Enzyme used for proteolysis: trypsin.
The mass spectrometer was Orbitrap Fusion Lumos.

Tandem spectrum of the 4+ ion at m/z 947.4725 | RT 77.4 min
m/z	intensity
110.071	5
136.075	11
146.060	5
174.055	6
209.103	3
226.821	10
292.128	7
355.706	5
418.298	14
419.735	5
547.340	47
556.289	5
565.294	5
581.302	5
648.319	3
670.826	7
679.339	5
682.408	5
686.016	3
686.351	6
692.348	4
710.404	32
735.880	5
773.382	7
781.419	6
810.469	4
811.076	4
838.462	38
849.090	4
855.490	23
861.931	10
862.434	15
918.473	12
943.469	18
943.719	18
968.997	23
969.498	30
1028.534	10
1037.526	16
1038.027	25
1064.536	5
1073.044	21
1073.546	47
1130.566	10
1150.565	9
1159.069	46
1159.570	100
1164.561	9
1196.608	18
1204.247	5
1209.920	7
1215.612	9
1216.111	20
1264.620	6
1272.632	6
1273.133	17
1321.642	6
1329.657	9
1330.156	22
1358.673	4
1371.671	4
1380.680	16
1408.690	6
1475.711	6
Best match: (tmtpro)-LEYQW(kyn)TNNIGDAHTIGTRPDNGMLSLGVSYR
Certainty: 90%
PTMs: a TMTpro tag on the N-terminus and oxidation to kynurenine on W5
Observed mass: 3785.861 Da
Assigned peaks:
110.071	5	Imm-H
136.075	11	Imm-Y
146.060	5	?
174.055	6	?
209.103	3	internal AH
226.821	10	?
292.128	7	internal YQ
355.706	5	?
418.298	14	b1
419.735	5	?
547.340	47	b2
556.289	5	?
565.294	5	?
581.302	5	y5
648.319	3	?
670.826	7	?
679.339	5	?
682.408	5	a3
686.016	3	?
686.351	6	?
692.348	4	?
710.404	32	b3
735.880	5	?
773.382	7	?
781.419	6	y7
810.469	4	a4
811.076	4	?
838.462	38	b4
849.090	4	?
855.490	23	?
861.931	10	y16(2+)
862.434	15	y16(2+)+i
918.473	12	y17(2+)
943.469	18	?
943.719	18	?
968.997	23	y18(2+)
969.498	30	y18(2+)+i
1028.534	10	b5
1037.526	16	y19(2+)
1038.027	25	y19(2+)+i
1064.536	5	?
1073.044	21	y20(2+)
1073.546	47	y20(2+)+i
1130.566	10	y21(2+)
1150.565	9	b29(3+)
1159.069	46	y22(2+)
1159.570	100	y22(2+)+i
1164.561	9	?
1196.608	18	y11
1204.247	5	?
1209.920	7	?
1215.612	9	y23(2+)
1216.111	20	y23(2+)+i
1264.620	6	?
1272.632	6	y24(2+)
1273.133	17	?
1321.642	6	?
1329.657	9	y25(2+)
1330.156	22	y25(2+)+i
1358.673	4	?
1371.671	4	y26-NH3(2+)
1380.680	16	?
1408.690	6	y13
1475.711	6	?